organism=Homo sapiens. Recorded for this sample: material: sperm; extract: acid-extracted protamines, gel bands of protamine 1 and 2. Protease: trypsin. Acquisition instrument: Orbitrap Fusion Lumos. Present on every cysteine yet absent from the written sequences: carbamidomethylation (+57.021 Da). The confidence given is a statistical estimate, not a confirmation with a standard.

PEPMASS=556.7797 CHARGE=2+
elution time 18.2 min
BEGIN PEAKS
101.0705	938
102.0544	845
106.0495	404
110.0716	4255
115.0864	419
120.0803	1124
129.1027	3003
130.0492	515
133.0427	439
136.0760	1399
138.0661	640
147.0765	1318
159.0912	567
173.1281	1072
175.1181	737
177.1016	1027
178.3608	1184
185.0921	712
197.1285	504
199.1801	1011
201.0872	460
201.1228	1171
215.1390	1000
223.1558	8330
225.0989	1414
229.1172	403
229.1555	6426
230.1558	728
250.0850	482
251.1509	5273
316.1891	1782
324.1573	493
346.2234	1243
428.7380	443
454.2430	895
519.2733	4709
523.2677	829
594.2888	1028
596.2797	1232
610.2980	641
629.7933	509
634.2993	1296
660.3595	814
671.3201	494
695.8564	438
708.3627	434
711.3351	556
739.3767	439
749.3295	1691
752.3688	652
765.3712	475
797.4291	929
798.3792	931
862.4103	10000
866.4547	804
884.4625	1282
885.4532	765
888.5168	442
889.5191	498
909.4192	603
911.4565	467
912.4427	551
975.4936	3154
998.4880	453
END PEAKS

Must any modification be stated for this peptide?
Nope.

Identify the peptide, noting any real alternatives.
HILDDIRCA, 99%

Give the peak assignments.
{"immonium H": 110.0716, "immonium C(cam)": 133.0427, "int(LD-CO)": 201.1228, "a2": 223.1558, "int(LD)": 229.1172, "y2": 250.0850, "b2": 251.1509, "b3-H2O": 346.2234, "y4": 519.2733, "b5": 594.2888, "y5": 634.2993, "y6": 749.3295, "y7": 862.4103, "y8": 975.4936}

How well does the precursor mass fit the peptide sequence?
Taking 556.7795 as the calculated m/z, the error equals +0.4 ppm.